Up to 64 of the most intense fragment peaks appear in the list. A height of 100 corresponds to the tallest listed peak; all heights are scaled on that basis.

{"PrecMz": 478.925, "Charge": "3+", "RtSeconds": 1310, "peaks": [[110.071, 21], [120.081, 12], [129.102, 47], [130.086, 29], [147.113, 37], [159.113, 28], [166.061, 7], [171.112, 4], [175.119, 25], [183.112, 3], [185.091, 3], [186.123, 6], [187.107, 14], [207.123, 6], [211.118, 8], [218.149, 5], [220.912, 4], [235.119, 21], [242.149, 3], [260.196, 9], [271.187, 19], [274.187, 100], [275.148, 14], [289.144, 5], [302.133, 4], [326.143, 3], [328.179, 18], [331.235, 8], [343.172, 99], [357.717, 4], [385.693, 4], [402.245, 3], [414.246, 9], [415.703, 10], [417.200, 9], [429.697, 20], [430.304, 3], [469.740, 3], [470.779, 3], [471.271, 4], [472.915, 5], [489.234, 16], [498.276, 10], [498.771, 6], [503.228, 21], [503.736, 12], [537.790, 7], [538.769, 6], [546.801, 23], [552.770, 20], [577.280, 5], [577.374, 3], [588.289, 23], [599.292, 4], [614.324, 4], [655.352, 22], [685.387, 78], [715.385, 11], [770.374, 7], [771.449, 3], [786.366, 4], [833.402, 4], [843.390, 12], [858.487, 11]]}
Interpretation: ARDPHSGHFVALK [very strong, 99%]
Modified residues: none | Formula: C64H99N21O17 | Share of listed intensity explained: 49% | Backbone bonds with an ion: 10 of 12 | From protein: Cyclin-dependent kinase 4 (CDK4, P11802) | Residues: 23-35 | Protein's organism: Homo sapiens | Measured neutral mass: 1433.753 Da
Fragment annotation: 147.113 is y1, 260.196 is y2, 331.235 is y3, 430.304 is y4, 577.374 is y5, 357.717 is y6²⁺, 771.449 is y7, 858.487 is y8, 498.276 is y9²⁺, 546.801 is y10²⁺, 343.172 is b3, 577.280 is b5, 289.144 is b5²⁺, 429.697 is b8²⁺, 503.228 is b9²⁺, 552.770 is b10²⁺, 588.289 is b11²⁺, 129.102 is y1-H2O, 130.086 is y1-NH3, 537.790 is y10-H2O²⁺, 211.118 is b2-NH3, 326.143 is b3-NH3, 472.915 is parent-H2O³⁺, 171.112 is int(VA), 207.123 is int(PH-CO), 235.119 is int(PH), 110.071 is immonium H, 120.081 is immonium F

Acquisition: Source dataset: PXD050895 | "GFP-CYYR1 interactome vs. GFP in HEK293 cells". The analysed material came from Homo sapiens. The sample: strain: HEK293; material: cell lysate; extract: GFP-Trap affinity pull-down. Digestion: trypsin. Instrument: Q Exactive HF-X; fragmentation: HCD.